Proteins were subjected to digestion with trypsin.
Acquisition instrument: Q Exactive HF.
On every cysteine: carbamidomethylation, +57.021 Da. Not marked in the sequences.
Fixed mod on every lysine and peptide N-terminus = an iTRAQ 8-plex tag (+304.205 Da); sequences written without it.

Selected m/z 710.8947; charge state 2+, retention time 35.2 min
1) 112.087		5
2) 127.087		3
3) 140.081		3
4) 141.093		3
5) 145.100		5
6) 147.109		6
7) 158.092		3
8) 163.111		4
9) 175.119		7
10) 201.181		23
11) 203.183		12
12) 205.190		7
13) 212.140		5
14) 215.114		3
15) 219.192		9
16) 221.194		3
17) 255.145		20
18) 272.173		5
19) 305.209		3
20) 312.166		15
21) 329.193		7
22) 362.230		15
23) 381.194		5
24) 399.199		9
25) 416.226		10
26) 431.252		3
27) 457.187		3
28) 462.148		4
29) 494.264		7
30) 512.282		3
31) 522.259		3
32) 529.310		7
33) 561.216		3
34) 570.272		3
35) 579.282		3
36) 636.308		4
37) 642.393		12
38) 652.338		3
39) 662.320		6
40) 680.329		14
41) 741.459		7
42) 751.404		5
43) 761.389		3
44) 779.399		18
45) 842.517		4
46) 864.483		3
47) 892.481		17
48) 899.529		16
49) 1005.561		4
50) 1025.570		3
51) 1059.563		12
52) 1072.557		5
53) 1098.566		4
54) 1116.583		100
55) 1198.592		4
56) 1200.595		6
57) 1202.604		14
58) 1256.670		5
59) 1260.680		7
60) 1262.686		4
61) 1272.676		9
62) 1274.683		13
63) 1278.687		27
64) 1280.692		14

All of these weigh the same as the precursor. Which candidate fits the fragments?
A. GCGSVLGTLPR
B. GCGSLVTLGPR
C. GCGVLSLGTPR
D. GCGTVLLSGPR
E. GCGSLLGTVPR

Choice D (GCGTVLLSGPR). Matched b and y ions: 8 for A, 11 for B, 8 for C, 17 for D and 12 for E.

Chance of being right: 0.99
Peak annotations:
y2-NH3: 255.145
b5: 779.399
b6: 892.481
y9: 899.529
y3-NH3: 312.166
b1: 362.230
b4: 680.329
y10: 1059.563
y6: 642.393
y4: 416.226
y4-NH3: 399.199
a2: 494.264
y5: 529.310
y7: 741.459
y3: 329.193
y1: 175.119
b4-H2O: 662.320
a5: 751.404
y2: 272.173
imm(R-NH3): 112.087
y8: 842.517
b7: 1005.561
intact tag: 305.209
y1-NH3: 158.092
y5-NH3: 512.282
b3: 579.282
b2: 522.259
a4: 652.338
b5-H2O: 761.389